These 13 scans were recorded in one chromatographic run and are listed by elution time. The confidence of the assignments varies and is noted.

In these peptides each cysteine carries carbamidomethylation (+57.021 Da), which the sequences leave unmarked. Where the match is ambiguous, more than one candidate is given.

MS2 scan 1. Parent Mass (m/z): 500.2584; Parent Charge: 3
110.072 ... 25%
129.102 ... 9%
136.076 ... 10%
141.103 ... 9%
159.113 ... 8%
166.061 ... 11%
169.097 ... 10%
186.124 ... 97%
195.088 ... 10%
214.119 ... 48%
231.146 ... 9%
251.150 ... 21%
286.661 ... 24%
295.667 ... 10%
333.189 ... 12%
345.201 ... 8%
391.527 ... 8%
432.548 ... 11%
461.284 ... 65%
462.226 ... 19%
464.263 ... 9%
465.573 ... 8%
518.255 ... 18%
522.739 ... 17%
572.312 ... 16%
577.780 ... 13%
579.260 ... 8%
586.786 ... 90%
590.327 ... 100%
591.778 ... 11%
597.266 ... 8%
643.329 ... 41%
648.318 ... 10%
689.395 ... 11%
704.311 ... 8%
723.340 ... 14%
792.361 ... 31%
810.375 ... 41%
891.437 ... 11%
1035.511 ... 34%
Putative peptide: NVIHGSDSVESARK (prob. 99%)
Precursor error: -0.1 ppm
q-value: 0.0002
Peak labels:
mz,ion
461.284,y4
231.146,y4++
590.327,y5
295.667,y5++
689.395,y6
345.201,y6++
1035.511,y10
518.255,y10++
586.786,y11++
391.527,y11+++
643.329,y12++
214.119,b2
464.263,b4
723.340,b7
810.375,b8
129.102,y1-H2O
572.312,y5-H2O
286.661,y5-H2O++
577.780,y11-H2O++
792.361,b8-H2O
186.124,a2
195.088,int HG
251.150,int IH
110.072,imm(H)

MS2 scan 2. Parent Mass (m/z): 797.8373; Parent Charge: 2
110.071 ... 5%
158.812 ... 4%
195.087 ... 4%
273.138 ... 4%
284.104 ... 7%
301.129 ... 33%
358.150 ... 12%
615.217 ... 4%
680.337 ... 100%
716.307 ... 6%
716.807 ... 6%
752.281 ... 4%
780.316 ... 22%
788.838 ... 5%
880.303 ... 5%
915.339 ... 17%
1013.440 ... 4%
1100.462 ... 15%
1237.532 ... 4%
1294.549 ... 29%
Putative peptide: YHGHSMSDPGSTYR (prob. 90%)
Precursor error: -1.9 ppm
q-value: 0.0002
Peak labels:
mz,ion
680.337,y6
1013.440,y9
1100.462,y10
1237.532,y11
1294.549,y12
716.307,y13++
301.129,b2
358.150,b3
915.339,b8
273.138,a2
788.838,precursor-H2O++
195.087,int HG
110.071,imm(H)
716.807,y13++ 13C

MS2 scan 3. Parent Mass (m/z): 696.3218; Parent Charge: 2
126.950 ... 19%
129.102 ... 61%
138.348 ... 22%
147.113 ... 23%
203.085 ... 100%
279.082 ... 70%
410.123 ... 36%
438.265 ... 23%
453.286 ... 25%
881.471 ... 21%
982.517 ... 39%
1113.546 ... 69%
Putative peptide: M(+15.99)MMTSGEAVKYK (prob. 55%) / MM(+15.99)MTSGEAVKYK (prob. 35%)
Peak labels (top candidate):
mz,ion
147.113,y1
438.265,y3
881.471,y8
982.517,y9
279.082,b2
410.123,b3
129.102,y1-H2O

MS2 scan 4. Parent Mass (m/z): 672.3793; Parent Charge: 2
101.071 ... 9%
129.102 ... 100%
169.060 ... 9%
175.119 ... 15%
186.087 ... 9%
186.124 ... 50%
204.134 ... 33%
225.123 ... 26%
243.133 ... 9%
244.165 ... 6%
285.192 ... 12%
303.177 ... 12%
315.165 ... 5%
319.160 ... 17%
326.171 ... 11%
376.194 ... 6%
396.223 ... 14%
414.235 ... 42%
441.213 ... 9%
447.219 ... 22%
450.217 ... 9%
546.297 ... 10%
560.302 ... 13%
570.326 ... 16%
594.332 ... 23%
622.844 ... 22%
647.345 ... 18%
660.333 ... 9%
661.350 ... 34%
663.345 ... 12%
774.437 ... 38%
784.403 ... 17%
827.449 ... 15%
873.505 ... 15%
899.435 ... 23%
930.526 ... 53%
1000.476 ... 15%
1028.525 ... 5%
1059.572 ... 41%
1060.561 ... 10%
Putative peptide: VGKEGVITIQDGK (prob. 99%)
Precursor error: -1.2 ppm
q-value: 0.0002
Peak labels:
mz,ion
204.134,y2
319.160,y3
447.219,y4
560.302,y5
661.350,y6
774.437,y7
873.505,y8
930.526,y9
1059.572,y10
594.332,y11++
622.844,y12++
285.192,b3
414.235,b4
570.326,b6
186.124,y2-H2O
396.223,b4-H2O
129.102,a2
315.165,int GKE
101.071,imm(Q)

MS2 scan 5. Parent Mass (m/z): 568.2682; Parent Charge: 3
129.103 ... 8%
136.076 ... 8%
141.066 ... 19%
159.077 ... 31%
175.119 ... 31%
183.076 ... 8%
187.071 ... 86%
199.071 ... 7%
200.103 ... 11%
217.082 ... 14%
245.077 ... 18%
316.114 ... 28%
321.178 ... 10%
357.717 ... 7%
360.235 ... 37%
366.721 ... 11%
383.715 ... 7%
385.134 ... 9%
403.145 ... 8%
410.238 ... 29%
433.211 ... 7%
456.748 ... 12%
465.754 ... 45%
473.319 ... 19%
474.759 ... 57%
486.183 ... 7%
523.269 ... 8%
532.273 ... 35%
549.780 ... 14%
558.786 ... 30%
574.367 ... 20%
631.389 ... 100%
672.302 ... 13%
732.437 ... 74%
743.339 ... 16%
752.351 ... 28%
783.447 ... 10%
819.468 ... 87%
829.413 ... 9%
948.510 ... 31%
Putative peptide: AQALRDSSMAGYMSSK (prob. 90%)
Precursor error: +0.8 ppm
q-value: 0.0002
Peak labels:
mz,ion
321.178,y3
672.302,y6
743.339,y7
752.351,y14++
200.103,b2
829.413,b8
129.103,y1-H2O
183.076,b2-NH3
136.076,imm(Y)

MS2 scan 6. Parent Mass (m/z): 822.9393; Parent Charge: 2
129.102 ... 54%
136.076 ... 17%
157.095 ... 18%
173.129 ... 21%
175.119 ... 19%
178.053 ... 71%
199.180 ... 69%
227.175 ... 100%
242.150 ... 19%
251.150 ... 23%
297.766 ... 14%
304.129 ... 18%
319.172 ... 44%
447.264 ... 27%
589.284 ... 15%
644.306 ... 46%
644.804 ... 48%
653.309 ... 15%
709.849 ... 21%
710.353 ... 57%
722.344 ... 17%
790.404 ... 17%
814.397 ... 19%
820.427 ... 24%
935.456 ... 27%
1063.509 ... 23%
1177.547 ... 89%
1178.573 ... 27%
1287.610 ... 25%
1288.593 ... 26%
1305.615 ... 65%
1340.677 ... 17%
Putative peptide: LLIQNQDEM(+15.99)LKAGR (prob. 50%) / LLIQNQDEM(+15.99)IKAGR (prob. 50%)
Peak labels (top candidate):
mz,ion
175.119,y1
820.427,y7
935.456,y8
1063.509,y9
1177.547,y10
589.284,y10++
1305.615,y11
653.309,y11++
709.849,y12++
227.175,b2
1287.610,y11-H2O
1288.593,y11-NH3
644.306,y11-H2O++
644.804,y11-NH3++
199.180,a2
242.150,int IQ

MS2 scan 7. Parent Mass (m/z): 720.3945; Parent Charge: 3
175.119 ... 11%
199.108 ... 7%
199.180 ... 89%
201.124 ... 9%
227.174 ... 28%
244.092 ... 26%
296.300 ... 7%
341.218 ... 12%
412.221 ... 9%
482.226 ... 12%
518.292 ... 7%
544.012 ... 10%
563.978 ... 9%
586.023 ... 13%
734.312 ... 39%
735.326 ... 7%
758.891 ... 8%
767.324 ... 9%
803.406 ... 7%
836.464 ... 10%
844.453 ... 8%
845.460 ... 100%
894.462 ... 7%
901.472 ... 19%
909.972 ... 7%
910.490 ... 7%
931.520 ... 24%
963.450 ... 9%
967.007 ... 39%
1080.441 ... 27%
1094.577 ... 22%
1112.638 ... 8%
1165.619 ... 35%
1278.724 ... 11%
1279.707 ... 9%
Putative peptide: IINEPTAAAIAYGLDKKGGEK (prob. 90%)
Precursor error: -0.8 ppm
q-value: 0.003
Peak labels:
mz,ion
518.292,y5
931.520,y9
1094.577,y10
1165.619,y11
845.460,y17++
909.972,y18++
967.007,y19++
227.174,b2
341.218,b3
836.464,y17-H2O++
901.472,y18-NH3++
199.180,a2
199.108,int PT
244.092,int NE
412.221,int PTAAA

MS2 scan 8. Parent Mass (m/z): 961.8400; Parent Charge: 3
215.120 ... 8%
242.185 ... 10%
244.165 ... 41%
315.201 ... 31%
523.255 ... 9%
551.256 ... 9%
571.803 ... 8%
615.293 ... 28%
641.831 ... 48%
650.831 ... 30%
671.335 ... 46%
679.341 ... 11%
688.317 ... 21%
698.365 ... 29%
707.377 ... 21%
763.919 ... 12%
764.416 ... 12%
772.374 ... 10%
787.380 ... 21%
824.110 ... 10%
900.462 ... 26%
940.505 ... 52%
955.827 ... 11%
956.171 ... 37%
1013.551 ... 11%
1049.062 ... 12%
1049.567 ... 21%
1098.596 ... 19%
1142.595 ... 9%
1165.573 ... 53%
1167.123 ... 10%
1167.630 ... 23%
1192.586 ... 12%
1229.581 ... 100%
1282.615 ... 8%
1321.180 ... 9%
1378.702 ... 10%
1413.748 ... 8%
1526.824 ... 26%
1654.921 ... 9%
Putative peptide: ALNDHHVLLEGTLLKPNMVTPGSDSPK (prob. 90%)
Precursor error: +0.7 ppm
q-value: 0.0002
Peak labels:
mz,ion
244.165,y2
1229.581,y12
615.293,y12++
679.341,y13++
1049.062,y20++
1098.596,y21++
1167.123,y22++
551.256,b5
688.317,b6
787.380,b7
900.462,b8
1013.551,b9
1142.595,b10
571.803,b10++
650.831,b12++
1413.748,b13
707.377,b13++
1526.824,b14
763.919,b14++
1654.921,b15
641.831,b12-H2O++
698.365,b13-H2O++
955.827,precursor-H2O+++
956.171,precursor-NH3+++
242.185,int LK
764.416,b14++ 13C
1049.567,y20++ 13C
1167.630,y22++ 13C

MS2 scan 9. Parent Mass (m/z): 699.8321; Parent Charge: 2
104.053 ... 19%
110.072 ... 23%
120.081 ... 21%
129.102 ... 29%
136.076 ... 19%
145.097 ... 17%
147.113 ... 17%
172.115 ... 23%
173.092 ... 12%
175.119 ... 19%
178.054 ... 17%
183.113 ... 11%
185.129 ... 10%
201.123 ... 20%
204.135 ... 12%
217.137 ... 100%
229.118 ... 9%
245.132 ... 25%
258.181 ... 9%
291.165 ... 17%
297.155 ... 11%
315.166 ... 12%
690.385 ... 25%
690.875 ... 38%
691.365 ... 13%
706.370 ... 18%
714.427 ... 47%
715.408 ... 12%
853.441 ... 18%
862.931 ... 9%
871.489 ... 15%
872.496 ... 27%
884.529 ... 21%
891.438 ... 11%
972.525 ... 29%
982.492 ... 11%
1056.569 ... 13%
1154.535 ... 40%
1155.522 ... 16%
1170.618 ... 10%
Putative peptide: MLGDEYGTASNIK (prob. 90%)
Precursor error: -0.0 ppm
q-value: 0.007
Peak labels:
mz,ion
147.113,y1
690.385,y7
853.441,y8
982.492,y9
1154.535,y11
245.132,b2
129.102,y1-H2O
217.137,a2
297.155,int SNI-H2O
315.166,int SNI
104.053,imm(M)
136.076,imm(Y)

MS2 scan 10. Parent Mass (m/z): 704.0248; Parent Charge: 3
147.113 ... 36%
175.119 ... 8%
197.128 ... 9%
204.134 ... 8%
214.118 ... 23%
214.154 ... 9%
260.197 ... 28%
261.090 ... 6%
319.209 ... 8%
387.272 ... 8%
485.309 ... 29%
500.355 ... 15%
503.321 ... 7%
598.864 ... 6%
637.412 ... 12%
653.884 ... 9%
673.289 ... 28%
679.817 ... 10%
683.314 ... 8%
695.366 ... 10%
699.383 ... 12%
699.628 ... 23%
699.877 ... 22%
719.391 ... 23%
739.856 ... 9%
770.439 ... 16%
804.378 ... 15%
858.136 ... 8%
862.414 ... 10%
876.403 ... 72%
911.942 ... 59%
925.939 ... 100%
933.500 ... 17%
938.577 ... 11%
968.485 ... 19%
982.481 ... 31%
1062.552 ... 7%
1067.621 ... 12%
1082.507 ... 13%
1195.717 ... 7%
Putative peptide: TREGNDLYREMIESGVIK (prob. 90%)
Precursor error: +0.1 ppm
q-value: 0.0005
Peak labels:
mz,ion
147.113,y1
260.197,y2
503.321,y5
719.391,y12++
673.289,b6
683.314,b11++
739.856,b12++
804.378,b13++
876.403,b15++
925.939,b16++
982.481,b17++
485.309,y5-H2O
261.090,int EM

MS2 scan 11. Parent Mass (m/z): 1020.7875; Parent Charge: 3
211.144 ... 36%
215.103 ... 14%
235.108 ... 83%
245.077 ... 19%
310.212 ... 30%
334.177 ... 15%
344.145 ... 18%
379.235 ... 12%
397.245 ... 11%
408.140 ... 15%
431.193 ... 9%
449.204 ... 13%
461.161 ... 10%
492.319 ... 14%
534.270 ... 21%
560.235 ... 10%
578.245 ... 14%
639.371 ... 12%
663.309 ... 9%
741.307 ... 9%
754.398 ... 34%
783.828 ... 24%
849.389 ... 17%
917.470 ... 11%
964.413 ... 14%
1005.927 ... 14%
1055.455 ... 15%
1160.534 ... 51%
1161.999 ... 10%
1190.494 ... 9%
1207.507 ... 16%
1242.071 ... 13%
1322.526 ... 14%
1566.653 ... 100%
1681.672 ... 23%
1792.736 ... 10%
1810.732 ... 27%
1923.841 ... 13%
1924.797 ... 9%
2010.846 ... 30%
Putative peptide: SFVDEYPIVSIEDPFDQDDWEHYSK (prob. 99%)
Precursor error: +1.9 ppm
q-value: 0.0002
Peak labels:
mz,ion
534.270,y4
663.309,y5
849.389,y6
964.413,y7
1207.507,y9
1322.526,y10
1566.653,y12
783.828,y12++
1681.672,y13
1810.732,y14
1923.841,y15
2010.846,y16
1005.927,y16++
1055.455,y17++
1160.534,y19++
1242.071,y20++
235.108,b2
334.177,b3
449.204,b4
578.245,b5
741.307,b6
1190.494,y9-NH3
1792.736,y14-H2O
431.193,b4-H2O
560.235,b5-H2O
211.144,int PI
215.103,int VD
245.077,int DE
310.212,int PIV
344.145,int VDE
397.245,int PIVS
408.140,int DEY
639.371,int PIVSIE

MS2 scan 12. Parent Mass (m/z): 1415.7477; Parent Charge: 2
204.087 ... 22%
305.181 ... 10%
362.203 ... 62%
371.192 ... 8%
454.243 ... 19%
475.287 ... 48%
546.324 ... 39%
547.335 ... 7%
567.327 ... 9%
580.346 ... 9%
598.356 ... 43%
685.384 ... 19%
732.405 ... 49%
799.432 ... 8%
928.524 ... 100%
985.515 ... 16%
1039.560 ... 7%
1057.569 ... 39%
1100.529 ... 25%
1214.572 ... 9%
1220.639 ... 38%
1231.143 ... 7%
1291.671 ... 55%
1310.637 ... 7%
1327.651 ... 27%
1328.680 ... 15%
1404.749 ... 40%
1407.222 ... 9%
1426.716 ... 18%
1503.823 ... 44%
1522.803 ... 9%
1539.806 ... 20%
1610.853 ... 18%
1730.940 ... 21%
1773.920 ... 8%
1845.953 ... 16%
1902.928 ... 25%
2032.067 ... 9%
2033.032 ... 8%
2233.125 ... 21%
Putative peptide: AIADRVTNWSNVVIAYEPVWAIGTGK (prob. 90%)
Precursor error: -0.2 ppm
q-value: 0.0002
Peak labels:
mz,ion
305.181,y3
362.203,y4
475.287,y5
546.324,y6
732.405,y7
928.524,y9
1057.569,y10
1220.639,y11
1291.671,y12
1404.749,y13
1503.823,y14
371.192,b4
1327.651,b12
1426.716,b13
1539.806,b14
1610.853,b15
1773.920,b16
1039.560,y10-H2O
1310.637,b12-NH3
1522.803,b14-NH3
1407.222,precursor-NH3++
454.243,int PVWA
567.327,int PVWAI

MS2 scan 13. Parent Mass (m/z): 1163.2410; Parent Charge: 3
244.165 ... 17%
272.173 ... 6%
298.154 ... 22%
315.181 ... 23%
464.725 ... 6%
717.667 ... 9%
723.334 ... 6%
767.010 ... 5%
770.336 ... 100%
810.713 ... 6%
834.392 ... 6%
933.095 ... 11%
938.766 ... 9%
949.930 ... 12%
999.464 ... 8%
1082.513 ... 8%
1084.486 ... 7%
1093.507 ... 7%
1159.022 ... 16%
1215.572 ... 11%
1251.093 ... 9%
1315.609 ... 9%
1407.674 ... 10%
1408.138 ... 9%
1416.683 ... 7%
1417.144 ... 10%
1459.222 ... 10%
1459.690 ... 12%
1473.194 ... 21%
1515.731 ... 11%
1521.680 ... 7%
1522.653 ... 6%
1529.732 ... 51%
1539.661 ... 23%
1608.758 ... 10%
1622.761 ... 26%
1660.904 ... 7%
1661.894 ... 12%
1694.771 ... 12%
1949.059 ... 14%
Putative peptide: GYFEDRRPASNMDPYVVTSMIAETTLLWKP (prob. 90%)
Precursor error: +1.7 ppm
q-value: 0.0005
Peak labels:
mz,ion
244.165,y2
272.173,y4++
1949.059,y17
1539.661,b13
770.336,b13++
949.930,b16++
999.464,b17++
1093.507,b19++
1159.022,b20++
1215.572,b21++
1251.093,b22++
1315.609,b23++
1473.194,b26++
1529.732,b27++
1622.761,b28++
1521.680,b13-H2O
1522.653,b13-NH3
1084.486,b19-H2O++
1407.674,b25-H2O++
1408.138,b25-NH3++
315.181,int WK

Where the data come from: The sample was digested using trypsin. MS/MS acquired on Q Exactive HF.